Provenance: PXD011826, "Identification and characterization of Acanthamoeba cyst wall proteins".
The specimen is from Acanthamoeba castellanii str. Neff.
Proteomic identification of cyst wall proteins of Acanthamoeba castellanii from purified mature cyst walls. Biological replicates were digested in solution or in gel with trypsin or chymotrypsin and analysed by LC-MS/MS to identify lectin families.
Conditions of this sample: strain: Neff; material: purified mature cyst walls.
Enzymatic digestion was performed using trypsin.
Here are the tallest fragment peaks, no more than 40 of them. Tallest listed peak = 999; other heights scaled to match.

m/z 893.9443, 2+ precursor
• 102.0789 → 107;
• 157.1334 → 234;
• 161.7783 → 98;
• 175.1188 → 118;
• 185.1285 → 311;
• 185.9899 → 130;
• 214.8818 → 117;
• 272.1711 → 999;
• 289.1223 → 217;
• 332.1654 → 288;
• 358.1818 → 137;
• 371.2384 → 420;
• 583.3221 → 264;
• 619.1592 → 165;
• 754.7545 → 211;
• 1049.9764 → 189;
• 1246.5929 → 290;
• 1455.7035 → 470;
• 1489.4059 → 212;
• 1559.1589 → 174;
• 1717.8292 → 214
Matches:
1. AIM[Oxidation]PIYAANNEPDVPR (high, 90%)
Modifications: oxidation on M3
Formula: C78H123N21O25S
Backbone bonds with an ion: 6 of 15
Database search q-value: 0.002
Protein match: Zinc finger protein (ACA1_066070, L8H071)
Protein positions: 182-197
Precursor neutral mass: 1785.874 Da
Order not fixed by the main ion series: A1-I2, P4-E11, P12-D13
Assignments: 157.1334 a2, 175.1188 y1, 185.1285 b2, 272.1711 y2, 332.1654 b3, 358.1818 int IM[Oxidation]P, 371.2384 y3, 583.3221 y5, 1455.7035 y13